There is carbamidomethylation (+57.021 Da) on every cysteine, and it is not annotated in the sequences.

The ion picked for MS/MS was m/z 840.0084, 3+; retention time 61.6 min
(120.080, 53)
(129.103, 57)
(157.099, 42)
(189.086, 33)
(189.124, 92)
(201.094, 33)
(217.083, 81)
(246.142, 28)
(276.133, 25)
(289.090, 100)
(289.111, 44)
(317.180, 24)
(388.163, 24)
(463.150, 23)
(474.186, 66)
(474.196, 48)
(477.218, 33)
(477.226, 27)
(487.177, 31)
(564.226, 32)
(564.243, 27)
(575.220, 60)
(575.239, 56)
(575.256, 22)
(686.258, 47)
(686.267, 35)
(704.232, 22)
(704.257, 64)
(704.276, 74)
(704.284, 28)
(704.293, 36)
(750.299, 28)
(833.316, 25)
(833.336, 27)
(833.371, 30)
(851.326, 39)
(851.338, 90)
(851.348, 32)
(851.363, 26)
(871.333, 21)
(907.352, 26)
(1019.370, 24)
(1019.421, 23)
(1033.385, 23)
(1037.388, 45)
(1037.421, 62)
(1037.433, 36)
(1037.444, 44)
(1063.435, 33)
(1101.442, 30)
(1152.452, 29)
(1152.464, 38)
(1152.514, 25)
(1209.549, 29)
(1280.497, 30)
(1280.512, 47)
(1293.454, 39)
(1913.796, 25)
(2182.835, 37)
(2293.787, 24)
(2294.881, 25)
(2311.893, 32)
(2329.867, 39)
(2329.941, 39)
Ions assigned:
189.124 y(2) +VA
246.142 y(3) +G
317.180 y(4) +A
477.218 y(5) +C
217.083 b(2) +SE
474.186 b(5) +AGE
575.239 b(6) +T
704.276 b(7) +E
851.338 b(8) +F
1037.421 b(9) +W
1152.452 b(10) +D
1280.512 b(11) +Q
2329.867 b(20)
686.267 b(7)-H2O
833.336 b(8)-H2O
1019.421 b(9)-H2O
2311.893 b(20)-H2O
189.086 a(2)
388.163 internal-CAGV
487.177 internal-DQNE
564.226 internal-QFQC
564.243 internal-TEFW
120.080 F immonium
Best hit: SEAGETEFWDQNEDQFQCAGVA
Estimated confidence: secure, 99%
Also possible: n/a
Modified residues: only the fixed ones; Precursor error: +0.3 ppm; Backbone bonds with an ion: 12 of 21; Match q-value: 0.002; Precursor neutral mass: 2517.003 Da; Cleavage: one end was not made by the enzyme

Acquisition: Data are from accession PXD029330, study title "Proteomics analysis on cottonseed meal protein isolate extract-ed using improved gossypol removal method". The material is from Gossypium hirsutum. The study developed an alkaline extraction with an acidified ethanol gossypol-removal step to make a cottonseed meal protein isolate fit for human food. Label-free shotgun proteomics compared the isolate before and after gossypol removal, with three biological replicates each. Digestibility fractions from an in vitro pepsin and trypsin/chymotrypsin assay were also profiled. Recorded for this sample: material: cottonseed meal protein isolate; treatment: gossypol removal (phosphoric acid in ethanol). The peptides result from digestion with trypsin. Instrument: TripleTOF 6600.